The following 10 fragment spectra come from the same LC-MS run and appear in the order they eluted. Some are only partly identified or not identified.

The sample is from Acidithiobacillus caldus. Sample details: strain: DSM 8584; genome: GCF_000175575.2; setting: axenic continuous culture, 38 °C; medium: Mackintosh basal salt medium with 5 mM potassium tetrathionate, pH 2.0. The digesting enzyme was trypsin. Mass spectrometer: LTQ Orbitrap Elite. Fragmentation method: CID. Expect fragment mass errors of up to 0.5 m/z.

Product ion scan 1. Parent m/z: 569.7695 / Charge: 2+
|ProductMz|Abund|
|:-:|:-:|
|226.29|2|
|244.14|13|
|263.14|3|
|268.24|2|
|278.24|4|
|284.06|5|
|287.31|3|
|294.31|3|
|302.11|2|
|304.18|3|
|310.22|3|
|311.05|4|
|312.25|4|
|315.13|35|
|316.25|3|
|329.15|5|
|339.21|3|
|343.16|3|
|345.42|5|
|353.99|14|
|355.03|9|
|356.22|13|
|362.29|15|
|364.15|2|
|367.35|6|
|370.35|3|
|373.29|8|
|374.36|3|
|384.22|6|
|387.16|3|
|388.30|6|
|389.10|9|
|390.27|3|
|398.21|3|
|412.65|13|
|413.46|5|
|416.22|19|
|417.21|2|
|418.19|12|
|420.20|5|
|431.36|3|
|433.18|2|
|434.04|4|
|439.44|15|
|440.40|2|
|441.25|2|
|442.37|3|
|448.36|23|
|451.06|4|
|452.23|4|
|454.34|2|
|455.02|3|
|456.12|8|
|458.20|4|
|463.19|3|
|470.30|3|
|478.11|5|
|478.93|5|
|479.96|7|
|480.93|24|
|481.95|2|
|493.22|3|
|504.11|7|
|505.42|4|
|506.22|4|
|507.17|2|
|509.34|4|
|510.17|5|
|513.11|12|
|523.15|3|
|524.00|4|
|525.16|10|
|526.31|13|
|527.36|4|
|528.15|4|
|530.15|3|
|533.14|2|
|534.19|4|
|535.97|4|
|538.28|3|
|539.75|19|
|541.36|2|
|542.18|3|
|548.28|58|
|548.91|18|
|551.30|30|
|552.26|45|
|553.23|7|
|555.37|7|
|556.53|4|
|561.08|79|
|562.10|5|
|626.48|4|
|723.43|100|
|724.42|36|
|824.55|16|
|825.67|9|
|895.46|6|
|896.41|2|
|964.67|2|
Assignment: [Carbamyl]-AEATPAHNER
Match probability: 0.65
Peak identities:
244.14: b_2
304.18: y_2
315.13: b_3
362.29: y_6++
388.30: a_4
398.21: b_4-H2O
412.65: y_7++
416.22: b_4
417.21: b_4 isotope
418.19: y_3
439.44: y_8-H2O++
448.36: y_8++
513.11: y_9++ or b_5
538.28: y_4-NH3
555.37: y_4
561.08: precursor-H2O++
723.43: y_6
724.42: y_6 isotope
824.55: y_7
825.67: y_7 isotope
895.46: y_8
896.41: y_8 isotope

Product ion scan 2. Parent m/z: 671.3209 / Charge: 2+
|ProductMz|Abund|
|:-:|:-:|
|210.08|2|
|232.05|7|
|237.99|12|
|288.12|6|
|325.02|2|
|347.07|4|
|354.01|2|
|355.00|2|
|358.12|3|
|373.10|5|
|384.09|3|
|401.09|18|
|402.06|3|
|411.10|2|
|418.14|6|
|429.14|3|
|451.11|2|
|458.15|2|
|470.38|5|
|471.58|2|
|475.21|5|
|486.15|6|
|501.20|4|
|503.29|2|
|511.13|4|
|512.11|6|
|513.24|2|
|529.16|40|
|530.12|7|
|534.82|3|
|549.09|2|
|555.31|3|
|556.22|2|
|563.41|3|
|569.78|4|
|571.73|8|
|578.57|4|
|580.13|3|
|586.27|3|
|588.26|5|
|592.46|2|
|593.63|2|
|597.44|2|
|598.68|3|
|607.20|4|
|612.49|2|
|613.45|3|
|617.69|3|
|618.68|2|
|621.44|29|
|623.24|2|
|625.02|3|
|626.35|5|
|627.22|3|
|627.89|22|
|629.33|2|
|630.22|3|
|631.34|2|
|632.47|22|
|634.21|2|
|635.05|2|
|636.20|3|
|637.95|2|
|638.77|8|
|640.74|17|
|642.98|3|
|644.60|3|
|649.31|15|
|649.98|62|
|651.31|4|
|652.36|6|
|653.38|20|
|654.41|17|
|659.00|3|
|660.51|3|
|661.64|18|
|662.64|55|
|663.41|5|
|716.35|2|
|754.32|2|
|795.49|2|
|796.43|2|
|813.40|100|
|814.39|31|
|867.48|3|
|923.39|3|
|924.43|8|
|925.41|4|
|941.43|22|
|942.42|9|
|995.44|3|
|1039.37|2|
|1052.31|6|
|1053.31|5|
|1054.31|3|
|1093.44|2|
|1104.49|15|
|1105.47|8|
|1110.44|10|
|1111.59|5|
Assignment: [Carbamyl]-GHYQPQLQDGR
Match probability: 0.85
Peak identities:
210.08: a_2
232.05: y_2
237.99: b_2
347.07: y_3
373.10: a_3
401.09: b_3
402.06: b_3 isotope
458.15: y_4-NH3
475.21: y_4
501.20: a_4
511.13: b_4-H2O
512.11: b_4-NH3
513.24: b_4-NH3 isotope
529.16: b_4
530.12: b_4 isotope
588.26: y_5
621.44: y_10++
626.35: b_5
662.64: precursor-H2O++
754.32: b_6
813.40: y_7
814.39: y_7 isotope
867.48: b_7
923.39: y_8-H2O
924.43: y_8-NH3
925.41: y_8-NH3 isotope
941.43: y_8
942.42: y_8 isotope
995.44: b_8
1093.44: b_9-NH3
1104.49: y_9
1105.47: y_9 isotope
1110.44: b_9
1111.59: b_9 isotope

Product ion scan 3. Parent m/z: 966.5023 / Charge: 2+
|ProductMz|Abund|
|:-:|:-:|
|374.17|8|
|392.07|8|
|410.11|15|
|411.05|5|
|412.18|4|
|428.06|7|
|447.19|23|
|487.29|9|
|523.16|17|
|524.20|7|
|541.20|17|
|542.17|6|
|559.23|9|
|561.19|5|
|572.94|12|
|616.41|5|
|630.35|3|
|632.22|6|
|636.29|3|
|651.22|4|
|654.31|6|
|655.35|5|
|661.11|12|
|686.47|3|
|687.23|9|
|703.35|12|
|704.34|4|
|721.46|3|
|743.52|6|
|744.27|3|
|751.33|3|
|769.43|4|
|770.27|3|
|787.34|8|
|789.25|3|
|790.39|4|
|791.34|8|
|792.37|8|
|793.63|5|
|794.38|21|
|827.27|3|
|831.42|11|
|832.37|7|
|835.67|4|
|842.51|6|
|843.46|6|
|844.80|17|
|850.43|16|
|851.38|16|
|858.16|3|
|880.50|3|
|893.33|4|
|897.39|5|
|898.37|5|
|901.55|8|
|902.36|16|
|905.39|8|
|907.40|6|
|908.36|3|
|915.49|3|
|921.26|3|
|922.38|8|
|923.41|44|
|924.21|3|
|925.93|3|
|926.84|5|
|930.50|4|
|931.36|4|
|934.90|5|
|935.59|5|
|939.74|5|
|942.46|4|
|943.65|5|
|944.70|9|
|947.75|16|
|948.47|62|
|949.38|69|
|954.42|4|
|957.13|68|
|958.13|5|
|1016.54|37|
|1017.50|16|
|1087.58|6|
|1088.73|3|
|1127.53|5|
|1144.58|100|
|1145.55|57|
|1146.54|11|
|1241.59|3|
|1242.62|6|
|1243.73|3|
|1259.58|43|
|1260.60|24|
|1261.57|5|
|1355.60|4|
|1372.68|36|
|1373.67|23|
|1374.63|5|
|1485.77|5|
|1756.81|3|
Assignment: ENTTIIDGAGQQSEIKAR picked at isotope +1
Match probability: 0.99
Peak identities:
374.17: y_3
428.06: b_4-H2O
487.29: y_4
541.20: b_5-H2O
559.23: b_5
572.94: y_11++
616.41: y_5
630.35: y_12++
654.31: b_6-H2O
687.23: y_13++
703.35: y_6
704.34: y_6 isotope
743.52: y_14++
769.43: b_7-H2O
787.34: b_7
794.38: y_15++
827.27: b_8-NH3
831.42: y_7
832.37: y_7 isotope
844.80: y_16++
897.39: b_9-H2O
901.55: y_17++
915.49: b_9
942.46: y_8-NH3
954.42: b_10-H2O
957.13: precursor-H2O++
1016.54: y_9
1017.50: y_9 isotope
1087.58: y_10
1088.73: y_10 isotope
1127.53: y_11-NH3
1144.58: y_11
1145.55: y_11 isotope
1241.59: y_12-H2O
1242.62: y_12-NH3
1243.73: y_12-NH3 isotope
1259.58: y_12
1260.60: y_12 isotope
1355.60: y_13-NH3
1372.68: y_13
1373.67: y_13 isotope
1485.77: y_14
1756.81: b_17

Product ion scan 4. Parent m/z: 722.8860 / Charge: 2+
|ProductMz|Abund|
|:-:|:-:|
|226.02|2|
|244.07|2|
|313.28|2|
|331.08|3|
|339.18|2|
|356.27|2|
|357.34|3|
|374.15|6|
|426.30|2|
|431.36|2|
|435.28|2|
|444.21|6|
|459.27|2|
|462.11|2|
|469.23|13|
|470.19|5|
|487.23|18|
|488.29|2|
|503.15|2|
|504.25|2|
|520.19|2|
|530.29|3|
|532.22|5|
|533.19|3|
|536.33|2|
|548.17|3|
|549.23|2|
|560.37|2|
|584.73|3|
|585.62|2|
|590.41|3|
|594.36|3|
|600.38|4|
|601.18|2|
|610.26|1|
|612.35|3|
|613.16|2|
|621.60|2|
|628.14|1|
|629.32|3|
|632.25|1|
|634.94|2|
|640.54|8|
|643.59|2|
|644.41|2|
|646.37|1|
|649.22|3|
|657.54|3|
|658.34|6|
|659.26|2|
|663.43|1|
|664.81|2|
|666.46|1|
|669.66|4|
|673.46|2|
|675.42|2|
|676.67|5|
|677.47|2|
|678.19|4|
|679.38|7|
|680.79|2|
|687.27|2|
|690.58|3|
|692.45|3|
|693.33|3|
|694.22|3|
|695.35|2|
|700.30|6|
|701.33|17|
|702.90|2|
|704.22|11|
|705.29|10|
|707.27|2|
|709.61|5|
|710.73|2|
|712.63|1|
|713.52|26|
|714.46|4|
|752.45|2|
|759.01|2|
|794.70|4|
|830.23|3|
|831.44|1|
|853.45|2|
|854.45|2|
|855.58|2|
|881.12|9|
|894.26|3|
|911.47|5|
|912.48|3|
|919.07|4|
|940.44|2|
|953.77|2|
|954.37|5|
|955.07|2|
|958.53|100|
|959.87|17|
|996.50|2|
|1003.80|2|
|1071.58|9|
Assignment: [Carbamyl]-SDKIPMTVVGAQR
Match probability: 0.75
Peak identities:
469.23: b_4-H2O
487.23: b_4
488.29: b_4 isotope
530.29: y_5
600.38: y_11++
612.35: y_6-NH3
629.32: y_6
958.53: y_9
1071.58: y_10 or b_10

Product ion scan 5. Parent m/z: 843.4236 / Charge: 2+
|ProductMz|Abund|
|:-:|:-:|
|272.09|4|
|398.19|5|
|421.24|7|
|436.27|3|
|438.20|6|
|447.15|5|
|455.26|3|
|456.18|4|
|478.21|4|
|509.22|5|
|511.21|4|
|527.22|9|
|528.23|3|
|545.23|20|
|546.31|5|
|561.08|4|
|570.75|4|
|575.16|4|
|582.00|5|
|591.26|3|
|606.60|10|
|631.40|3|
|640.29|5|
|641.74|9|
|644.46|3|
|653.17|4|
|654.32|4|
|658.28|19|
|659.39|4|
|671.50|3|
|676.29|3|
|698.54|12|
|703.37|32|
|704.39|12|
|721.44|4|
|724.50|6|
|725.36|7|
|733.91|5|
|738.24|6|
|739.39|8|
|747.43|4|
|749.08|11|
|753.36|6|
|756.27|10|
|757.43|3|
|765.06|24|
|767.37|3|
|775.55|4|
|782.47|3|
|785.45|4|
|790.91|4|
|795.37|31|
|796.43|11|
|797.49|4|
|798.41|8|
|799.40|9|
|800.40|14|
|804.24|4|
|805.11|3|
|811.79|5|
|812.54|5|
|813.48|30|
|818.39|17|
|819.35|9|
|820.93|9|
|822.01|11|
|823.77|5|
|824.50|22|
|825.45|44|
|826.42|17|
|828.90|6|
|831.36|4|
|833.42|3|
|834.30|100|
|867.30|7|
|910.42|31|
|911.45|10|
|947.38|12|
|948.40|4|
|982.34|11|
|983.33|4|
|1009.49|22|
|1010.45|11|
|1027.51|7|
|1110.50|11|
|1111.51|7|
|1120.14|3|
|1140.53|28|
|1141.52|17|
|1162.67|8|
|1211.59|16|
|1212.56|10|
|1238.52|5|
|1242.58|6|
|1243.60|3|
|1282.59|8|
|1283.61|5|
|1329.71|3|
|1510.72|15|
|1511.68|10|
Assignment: STTLAAMVDHINQQR picked at isotope +1
Match probability: 0.75
Not ruled out: STTLAAMVDHINQQ[Deamidated]R 0.05
Peak identities, assuming the first:
272.09: b_3-H2O
456.18: b_5-H2O
527.22: b_6-H2O or y_4-H2O
545.23: y_4 or b_6
606.60: y_10++
640.29: y_5-H2O
641.74: y_11++
658.28: y_5 or b_7-H2O
676.29: b_7
698.54: y_12++
749.08: y_13++
795.37: y_6
796.43: y_6 isotope
799.40: y_14++
834.30: precursor-H2O++
910.42: y_7
911.45: y_7 isotope
1009.49: y_8
1010.45: y_8 isotope
1027.51: b_10
1140.53: y_9 or b_11
1211.59: y_10
1212.56: y_10 isotope
1282.59: y_11
1283.61: y_11 isotope
1510.72: b_14
1511.68: b_14 isotope

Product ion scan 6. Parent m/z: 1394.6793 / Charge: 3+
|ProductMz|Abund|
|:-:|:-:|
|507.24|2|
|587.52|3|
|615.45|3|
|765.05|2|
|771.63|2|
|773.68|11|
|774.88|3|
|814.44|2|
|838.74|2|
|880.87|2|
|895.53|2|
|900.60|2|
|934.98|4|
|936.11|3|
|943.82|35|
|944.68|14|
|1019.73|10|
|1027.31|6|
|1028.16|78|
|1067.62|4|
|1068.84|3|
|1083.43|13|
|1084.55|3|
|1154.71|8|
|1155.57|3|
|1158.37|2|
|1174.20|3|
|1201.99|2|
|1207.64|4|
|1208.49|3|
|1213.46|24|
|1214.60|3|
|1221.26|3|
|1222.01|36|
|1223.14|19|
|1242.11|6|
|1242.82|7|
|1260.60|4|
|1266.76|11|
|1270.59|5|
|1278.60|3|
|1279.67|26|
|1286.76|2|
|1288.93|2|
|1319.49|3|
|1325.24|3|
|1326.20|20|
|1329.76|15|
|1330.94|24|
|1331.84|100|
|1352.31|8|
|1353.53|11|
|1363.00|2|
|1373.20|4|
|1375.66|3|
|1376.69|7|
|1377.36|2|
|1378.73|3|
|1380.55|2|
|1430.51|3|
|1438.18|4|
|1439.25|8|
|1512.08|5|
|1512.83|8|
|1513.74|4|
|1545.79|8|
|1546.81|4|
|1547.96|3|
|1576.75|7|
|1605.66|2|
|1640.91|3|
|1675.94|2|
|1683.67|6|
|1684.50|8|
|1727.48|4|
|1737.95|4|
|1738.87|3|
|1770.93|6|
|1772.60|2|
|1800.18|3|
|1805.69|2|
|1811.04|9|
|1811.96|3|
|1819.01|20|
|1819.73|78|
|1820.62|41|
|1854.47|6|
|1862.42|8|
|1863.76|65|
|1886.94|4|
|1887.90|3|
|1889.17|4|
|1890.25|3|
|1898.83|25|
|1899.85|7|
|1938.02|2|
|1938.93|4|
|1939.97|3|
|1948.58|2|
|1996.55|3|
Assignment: STPVASPSSSQQFTAFNPYQPAPN[Deamidated]EPYMSPAQLAHFRK picked at isotope +2
Match probability: 0.60
Not ruled out: STPVASPSSSQQFTAFNPYQPAPNEPYMSPAQ[Deamidated]LAHFRK picked at isotope +2 0.30
Peak identities, assuming the first:
587.52: y_4
771.63: y_6
773.68: y_13++
814.44: b_9
943.82: y_16++
1028.16: y_18++
1067.62: y_9
1083.43: y_19-H2O++ or y_19-NH3++
1154.71: y_10
1155.57: y_10 isotope
1213.46: y_32+++ or y_21-H2O++
1222.01: y_21++
1545.79: y_13
1546.81: y_13 isotope
1727.48: y_30++
1737.95: b_17
1738.87: b_17 isotope
1770.93: y_31++
1819.73: y_32++
1886.94: y_16
1887.90: y_16 isotope
1898.83: y_34++
1996.55: y_36++

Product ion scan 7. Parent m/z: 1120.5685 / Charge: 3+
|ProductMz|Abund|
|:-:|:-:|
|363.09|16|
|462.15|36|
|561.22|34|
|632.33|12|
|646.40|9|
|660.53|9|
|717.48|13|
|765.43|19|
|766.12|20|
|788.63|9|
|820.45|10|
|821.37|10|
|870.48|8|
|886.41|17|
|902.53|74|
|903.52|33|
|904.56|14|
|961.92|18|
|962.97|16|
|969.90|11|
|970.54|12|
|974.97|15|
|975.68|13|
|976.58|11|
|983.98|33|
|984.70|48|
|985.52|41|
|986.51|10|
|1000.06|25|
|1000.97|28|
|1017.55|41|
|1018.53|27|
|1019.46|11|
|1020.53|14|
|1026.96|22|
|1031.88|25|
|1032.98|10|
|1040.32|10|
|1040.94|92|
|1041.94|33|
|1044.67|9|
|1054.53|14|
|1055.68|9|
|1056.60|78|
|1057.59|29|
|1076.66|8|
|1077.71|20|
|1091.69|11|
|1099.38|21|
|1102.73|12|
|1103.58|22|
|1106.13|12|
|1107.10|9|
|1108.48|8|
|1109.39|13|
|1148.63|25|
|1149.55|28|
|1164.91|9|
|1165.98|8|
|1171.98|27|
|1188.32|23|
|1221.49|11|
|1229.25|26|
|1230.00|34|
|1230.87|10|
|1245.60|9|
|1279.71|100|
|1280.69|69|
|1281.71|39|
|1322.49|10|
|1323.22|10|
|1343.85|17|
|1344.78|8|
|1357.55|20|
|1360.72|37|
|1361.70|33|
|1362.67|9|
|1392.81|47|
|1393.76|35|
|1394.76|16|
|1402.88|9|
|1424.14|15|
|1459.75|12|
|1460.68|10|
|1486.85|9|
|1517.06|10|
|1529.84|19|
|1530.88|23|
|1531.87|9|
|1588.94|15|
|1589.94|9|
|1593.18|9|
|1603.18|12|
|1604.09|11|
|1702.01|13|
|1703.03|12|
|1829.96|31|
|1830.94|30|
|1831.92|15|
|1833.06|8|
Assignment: EVVTEVGRDYPDVELQHLYVDNAAMQLVR picked at isotope +1
Match probability: 0.80
Not ruled out: EVVTEVGRDYPDVELQ[Deamidated]HLYVDNAAMQLVR 0.05
The extra dalton could be deamidation or an isotope peak.
Peak identities, assuming the first:
646.40: y_5
717.48: y_6
765.43: y_13++
788.63: y_7
870.48: b_8
902.53: y_8
903.52: y_8 isotope
983.98: b_17++
1000.06: y_17++
1017.55: y_9
1018.53: y_9 isotope
1040.94: b_18++
1106.13: y_19++
1148.63: b_10
1171.98: b_20++
1229.25: b_21++
1245.60: b_11 or y_21++
1279.71: y_11
1280.69: y_11 isotope
1323.22: y_22++
1357.55: b_24++
1360.72: b_12
1361.70: b_12 isotope
1392.81: y_12
1393.76: y_12 isotope
1459.75: b_13
1460.68: b_13 isotope
1486.85: b_26++
1529.84: y_13
1588.94: b_14
1589.94: b_14 isotope
1593.18: b_28++
1702.01: b_15
1703.03: b_15 isotope
1829.96: b_16
1830.94: b_16 isotope

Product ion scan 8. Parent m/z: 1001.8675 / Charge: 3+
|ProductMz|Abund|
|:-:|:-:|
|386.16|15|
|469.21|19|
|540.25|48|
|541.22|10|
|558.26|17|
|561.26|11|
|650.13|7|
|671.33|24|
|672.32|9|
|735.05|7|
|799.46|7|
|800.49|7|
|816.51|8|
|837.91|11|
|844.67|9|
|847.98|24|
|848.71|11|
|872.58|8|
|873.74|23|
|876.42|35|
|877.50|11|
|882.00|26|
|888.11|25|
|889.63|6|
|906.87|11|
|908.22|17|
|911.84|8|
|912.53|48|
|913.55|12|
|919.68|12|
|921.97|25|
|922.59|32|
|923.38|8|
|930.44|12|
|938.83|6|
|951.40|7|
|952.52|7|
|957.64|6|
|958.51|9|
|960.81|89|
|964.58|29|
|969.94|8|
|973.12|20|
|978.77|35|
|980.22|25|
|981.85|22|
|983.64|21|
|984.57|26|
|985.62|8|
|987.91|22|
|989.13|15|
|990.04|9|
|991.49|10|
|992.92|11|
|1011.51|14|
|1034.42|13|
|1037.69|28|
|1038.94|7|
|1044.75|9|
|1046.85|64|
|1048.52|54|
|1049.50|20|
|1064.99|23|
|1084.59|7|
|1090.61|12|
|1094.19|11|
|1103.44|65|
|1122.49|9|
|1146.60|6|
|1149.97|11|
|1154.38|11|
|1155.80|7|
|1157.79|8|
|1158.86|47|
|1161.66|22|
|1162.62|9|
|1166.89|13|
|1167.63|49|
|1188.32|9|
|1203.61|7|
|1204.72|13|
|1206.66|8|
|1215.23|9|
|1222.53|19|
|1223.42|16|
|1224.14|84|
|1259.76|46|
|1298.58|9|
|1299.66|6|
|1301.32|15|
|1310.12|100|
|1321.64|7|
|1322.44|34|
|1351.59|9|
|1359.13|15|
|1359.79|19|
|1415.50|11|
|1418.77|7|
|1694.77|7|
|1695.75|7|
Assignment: [Carbamyl]-ATAVTALQLATPKPEVAHLGDSVESLADR
Match probability: 0.85
Peak identities:
386.16: b_4
469.21: b_5-H2O
540.25: b_6-H2O
541.22: b_6-H2O isotope
558.26: b_6
561.26: y_5
650.13: y_12++
671.33: b_7
735.05: y_14++
799.46: b_8
844.67: b_17-H2O++
847.98: y_16++
873.74: y_25+++
876.42: y_8
877.50: y_8 isotope
911.84: y_17++
912.53: b_9
913.55: b_9 isotope
921.97: b_18++
930.44: y_27+++
960.81: y_18++
978.77: b_19++
983.64: b_10
991.49: y_9
1011.51: y_19++
1037.69: y_20-H2O++
1046.85: y_20++
1048.52: y_10
1049.50: y_10 isotope
1084.59: b_11
1094.19: y_21-H2O++
1103.44: y_21++
1157.79: b_23++
1161.66: y_11
1162.62: y_11 isotope
1224.14: y_23++
1298.58: y_12
1299.66: y_12 isotope
1310.12: y_25++
1322.44: b_26++
1359.13: y_26++
1415.50: b_28++
1694.77: y_16
1695.75: y_16 isotope

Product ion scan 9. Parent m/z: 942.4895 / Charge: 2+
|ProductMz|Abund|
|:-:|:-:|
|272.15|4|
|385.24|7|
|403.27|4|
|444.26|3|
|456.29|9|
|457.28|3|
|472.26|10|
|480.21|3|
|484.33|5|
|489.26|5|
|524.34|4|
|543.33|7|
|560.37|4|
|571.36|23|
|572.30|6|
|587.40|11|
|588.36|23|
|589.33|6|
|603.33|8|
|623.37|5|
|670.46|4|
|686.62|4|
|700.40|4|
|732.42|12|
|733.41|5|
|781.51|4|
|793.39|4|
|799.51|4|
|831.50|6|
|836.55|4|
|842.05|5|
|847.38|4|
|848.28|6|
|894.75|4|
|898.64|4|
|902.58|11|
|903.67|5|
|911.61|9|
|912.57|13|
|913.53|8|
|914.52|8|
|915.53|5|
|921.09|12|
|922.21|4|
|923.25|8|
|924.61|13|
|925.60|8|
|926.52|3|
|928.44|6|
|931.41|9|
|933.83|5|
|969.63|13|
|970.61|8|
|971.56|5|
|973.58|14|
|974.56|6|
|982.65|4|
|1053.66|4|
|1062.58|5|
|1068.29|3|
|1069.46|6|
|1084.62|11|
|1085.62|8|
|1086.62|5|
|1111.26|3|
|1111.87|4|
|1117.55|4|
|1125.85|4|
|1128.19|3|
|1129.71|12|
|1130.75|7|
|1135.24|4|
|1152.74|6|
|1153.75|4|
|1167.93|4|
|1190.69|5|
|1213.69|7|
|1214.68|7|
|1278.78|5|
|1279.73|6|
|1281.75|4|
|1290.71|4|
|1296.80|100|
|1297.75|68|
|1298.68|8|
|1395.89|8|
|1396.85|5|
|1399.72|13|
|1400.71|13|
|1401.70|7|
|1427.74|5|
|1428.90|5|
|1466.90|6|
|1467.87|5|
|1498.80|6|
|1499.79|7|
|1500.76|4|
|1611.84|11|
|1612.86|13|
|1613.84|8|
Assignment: ASLLVWEDGPDLMALPR picked at isotope +1
Match probability: 0.90
Peak identities:
456.29: y_4
457.28: y_4 isotope
484.33: b_5
587.40: y_5
670.46: b_6
781.51: b_7-H2O
799.51: b_7
912.57: y_8
913.53: y_8 isotope
914.52: b_8
915.53: b_8 isotope
969.63: y_9
970.61: y_9 isotope
971.56: b_9
1084.62: y_10
1085.62: y_10 isotope
1213.69: y_11
1278.78: b_12-H2O
1296.80: b_12
1297.75: b_12 isotope
1399.72: y_12
1400.71: y_12 isotope
1427.74: b_13
1428.90: b_13 isotope
1611.84: y_14 or b_15

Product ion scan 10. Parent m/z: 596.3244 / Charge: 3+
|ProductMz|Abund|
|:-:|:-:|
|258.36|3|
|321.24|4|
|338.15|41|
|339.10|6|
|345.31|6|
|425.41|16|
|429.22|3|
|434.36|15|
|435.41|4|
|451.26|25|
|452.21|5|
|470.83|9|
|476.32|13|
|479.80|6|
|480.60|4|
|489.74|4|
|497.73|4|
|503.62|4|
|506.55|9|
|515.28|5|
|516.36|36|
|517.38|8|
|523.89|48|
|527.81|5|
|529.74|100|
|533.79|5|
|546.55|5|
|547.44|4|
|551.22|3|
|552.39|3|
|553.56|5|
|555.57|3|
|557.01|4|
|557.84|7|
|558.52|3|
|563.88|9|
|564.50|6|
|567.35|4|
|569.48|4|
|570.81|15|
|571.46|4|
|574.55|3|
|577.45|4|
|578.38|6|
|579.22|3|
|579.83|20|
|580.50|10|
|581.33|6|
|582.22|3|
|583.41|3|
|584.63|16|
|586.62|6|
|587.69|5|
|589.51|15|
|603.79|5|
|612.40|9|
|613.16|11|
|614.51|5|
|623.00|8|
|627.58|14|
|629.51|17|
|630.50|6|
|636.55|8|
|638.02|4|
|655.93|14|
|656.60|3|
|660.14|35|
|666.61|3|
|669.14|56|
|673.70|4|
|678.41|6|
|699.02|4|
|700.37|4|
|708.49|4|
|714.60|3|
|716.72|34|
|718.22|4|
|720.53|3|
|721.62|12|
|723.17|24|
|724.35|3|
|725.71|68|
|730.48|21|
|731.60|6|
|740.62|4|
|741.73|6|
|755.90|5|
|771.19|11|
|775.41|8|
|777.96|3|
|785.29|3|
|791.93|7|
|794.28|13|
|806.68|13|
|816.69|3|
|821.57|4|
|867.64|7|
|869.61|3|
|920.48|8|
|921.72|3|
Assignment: RIDEILEAADAIMVAR picked at isotope +1
Match probability: 0.99
Peak identities:
345.31: y_3
470.83: b_8++
476.32: y_4
506.55: b_9++
523.89: y_10++
563.88: b_10++
580.50: y_11++
589.51: y_5
627.58: b_5
655.93: b_12++
660.14: y_6
721.62: b_13++
740.62: b_6
771.19: b_14++
775.41: y_7
806.68: b_15++ or y_15-H2O++
869.61: b_7